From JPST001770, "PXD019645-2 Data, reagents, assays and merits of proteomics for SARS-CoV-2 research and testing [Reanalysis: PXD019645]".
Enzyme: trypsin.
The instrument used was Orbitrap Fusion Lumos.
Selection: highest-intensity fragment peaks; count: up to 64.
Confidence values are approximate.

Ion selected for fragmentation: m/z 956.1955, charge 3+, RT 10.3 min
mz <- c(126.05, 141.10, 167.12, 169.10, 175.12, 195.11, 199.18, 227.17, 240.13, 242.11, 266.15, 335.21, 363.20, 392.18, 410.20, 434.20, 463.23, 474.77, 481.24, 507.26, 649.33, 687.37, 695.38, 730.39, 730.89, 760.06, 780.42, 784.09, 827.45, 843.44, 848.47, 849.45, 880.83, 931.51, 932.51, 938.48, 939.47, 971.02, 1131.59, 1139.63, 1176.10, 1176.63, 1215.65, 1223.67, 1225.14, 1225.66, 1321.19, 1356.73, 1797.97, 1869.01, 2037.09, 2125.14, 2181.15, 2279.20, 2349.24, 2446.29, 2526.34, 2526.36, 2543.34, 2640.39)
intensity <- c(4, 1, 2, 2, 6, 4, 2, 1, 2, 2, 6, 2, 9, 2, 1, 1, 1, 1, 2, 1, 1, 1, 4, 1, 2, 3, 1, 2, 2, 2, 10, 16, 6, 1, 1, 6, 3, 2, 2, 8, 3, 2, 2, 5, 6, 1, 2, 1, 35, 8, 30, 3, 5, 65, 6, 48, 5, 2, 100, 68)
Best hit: LLPPPAPGSPAAPAAVSPAAGQPRPPAPASR
Match probability: 0.90
Modified residues: none
Formula: C129H208N38O36
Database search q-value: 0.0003
Residues whose order the peaks leave open: A6-P7, G8-S9, P10-A11, P13-V16, S17-Q22, P23-R24, P25-S30
Peak annotations: 175.12 y_1+ +R, 695.38 y_7+, 474.77 y_9++ +PR, 730.39 y_15++, 1797.97 y_19+, 1869.01 y_20+ +A, 2037.09 y_22+ +PA, 2181.15 y_24+ +GS, 2349.24 y_26+ +AP, 2446.29 y_27+ +P, 2543.34 y_28+ +P, 2640.39 y_29+ +P, 227.17 b_2+ +LL, 931.51 y_9-NH3+, 2526.34 y_28-NH3+, 199.18 a_2+, 141.10 int. PA-CO, 167.12 int. PP-CO, 169.10 int. PA, 195.11 int. PP, 240.13 int. PAA, 242.11 int. PGS, 266.15 int. PPA, 363.20 int. PPPA, 410.20 int. PAPGS, 481.24 int. PGSPAA, 507.26 int. PPAPGS, 932.51 y_9-NH3+ M+1